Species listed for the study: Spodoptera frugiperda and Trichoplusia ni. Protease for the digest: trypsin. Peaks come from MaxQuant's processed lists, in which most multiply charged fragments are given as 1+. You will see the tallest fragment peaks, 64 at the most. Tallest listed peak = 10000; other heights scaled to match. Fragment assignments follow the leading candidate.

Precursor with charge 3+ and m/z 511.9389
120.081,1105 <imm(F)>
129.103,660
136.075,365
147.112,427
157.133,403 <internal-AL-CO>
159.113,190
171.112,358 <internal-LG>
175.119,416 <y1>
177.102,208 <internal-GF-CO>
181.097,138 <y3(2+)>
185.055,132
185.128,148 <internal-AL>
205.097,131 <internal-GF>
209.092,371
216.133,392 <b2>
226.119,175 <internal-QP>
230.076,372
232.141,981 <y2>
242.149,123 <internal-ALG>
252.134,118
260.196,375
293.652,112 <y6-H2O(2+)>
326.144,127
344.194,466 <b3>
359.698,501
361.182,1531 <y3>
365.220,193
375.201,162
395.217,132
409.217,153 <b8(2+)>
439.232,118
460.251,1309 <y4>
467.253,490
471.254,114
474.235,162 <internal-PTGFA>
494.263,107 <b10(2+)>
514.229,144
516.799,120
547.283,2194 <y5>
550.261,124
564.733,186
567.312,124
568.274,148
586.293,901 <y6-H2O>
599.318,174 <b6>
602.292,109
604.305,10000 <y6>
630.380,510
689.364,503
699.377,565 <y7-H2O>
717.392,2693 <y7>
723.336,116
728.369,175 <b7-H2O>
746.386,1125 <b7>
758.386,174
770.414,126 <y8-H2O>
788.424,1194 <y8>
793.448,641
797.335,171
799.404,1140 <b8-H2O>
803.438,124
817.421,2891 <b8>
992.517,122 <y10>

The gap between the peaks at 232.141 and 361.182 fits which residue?
Delta = 129.041; match: glutamate (E) (residue mass 129.043).

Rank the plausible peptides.
- SKQPTGFALGSVEGR (confidence 99%)

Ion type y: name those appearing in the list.
y1, y2, y3, y4, y5, y6, y7, y8 and y10.

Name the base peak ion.
The ion y6 gives the peak at m/z 604.305; it corresponds to the last 6 residues (GSVEGR), charge 1+.